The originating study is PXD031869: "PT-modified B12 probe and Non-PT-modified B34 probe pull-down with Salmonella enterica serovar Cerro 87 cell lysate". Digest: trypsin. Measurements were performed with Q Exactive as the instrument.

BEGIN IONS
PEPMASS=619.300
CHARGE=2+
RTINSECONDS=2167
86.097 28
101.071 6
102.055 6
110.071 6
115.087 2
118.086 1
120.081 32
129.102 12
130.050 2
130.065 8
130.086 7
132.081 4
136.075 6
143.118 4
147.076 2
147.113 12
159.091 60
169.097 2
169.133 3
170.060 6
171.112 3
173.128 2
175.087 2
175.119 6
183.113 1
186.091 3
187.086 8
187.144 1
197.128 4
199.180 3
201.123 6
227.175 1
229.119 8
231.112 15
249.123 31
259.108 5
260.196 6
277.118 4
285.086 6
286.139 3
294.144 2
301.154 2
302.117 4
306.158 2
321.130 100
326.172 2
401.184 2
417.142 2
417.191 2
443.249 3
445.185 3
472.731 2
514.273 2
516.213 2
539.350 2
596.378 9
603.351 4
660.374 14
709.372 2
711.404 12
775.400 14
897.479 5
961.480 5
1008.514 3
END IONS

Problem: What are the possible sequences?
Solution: EFWDGPM[Oxidation]VIK [firm, 99%]

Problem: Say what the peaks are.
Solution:
m/z 147.113: y1
m/z 260.196: y2
m/z 603.351: y5
m/z 660.374: y6
m/z 775.400: y7
m/z 961.480: y8
m/z 277.118: b2
m/z 129.102: y1-H2O
m/z 130.086: y1-NH3
m/z 596.378: y6-CH4SO
m/z 711.404: y7-CH4SO
m/z 897.479: y8-CH4SO
m/z 472.731: y8-NH3++
m/z 259.108: b2-H2O
m/z 445.185: b3-H2O
m/z 102.055: a1
m/z 249.123: a2
m/z 302.117: internal GPM[Oxidation]
m/z 401.184: internal GPM[Oxidation]V
m/z 417.142: internal DGPM[Oxidation]
m/z 86.097: Imm-L/I
m/z 120.081: Imm-F
m/z 159.091: Imm-W

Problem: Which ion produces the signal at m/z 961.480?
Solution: m/z: 961.480 | Ion: y8 | Description: the last 8 residues (WDGPMVIK), charge 1+

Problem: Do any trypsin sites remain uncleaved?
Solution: None present.

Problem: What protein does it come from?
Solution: L-lactate dehydrogenase (lldD, Q8ZL61, Salmonella typhimurium), residues 242 to 251; number of other genes with the same peptide: 4.

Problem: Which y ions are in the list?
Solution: y1, y2, y5, y6, y7 and y8.